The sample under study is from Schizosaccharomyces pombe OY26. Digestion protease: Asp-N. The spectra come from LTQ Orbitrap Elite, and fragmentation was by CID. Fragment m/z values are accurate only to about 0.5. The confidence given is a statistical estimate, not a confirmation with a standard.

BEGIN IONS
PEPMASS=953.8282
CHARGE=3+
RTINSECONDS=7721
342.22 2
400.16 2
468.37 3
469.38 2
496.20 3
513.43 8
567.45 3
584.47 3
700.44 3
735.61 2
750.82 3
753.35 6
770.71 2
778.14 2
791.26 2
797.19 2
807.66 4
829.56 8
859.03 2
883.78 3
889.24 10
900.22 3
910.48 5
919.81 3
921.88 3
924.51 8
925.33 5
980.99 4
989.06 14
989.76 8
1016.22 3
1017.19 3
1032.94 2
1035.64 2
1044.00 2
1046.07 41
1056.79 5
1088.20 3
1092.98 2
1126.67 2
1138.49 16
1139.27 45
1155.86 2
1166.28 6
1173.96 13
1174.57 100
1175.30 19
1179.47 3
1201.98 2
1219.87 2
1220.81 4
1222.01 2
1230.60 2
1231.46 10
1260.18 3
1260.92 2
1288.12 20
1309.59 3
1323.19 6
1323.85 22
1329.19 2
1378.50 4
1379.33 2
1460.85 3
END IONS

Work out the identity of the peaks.
342.22 (y3 +VSH); 829.56 (y7); 1056.79 (y9 +NI); 700.44 (y12²⁺ +SQK); 807.66 (y14²⁺ +LT); 889.24 (y15²⁺ +Y); 989.06 (y17²⁺ +EA); 1174.57 (y20²⁺ +AWL); 1288.12 (y22²⁺ +NI); 400.16 (b4); 513.43 (b5 +I); 584.47 (b6 +A); 770.71 (b7 +W); 883.78 (b8 +L); 1460.85 (b13); 1016.22 (b18²⁺); 1309.59 (b23²⁺); 567.45 (b6-NH3); 1138.49 (y19²⁺ or b20-NH3²⁺)

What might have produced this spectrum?
DVANIAWLEAYLTSQKNITC(cam)LIVSH - very strong, 99%

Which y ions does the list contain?
y3, y7, y9, y12, y14, y15, y17, y20 and y22.

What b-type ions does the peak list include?
b4, b5, b6, b7, b8, b13, b18 and b23.

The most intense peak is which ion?
The peak at m/z 1174.57 is y20²⁺: the last 20 residues (AWLEAYLTSQKNITCLIVSH), charge 2+.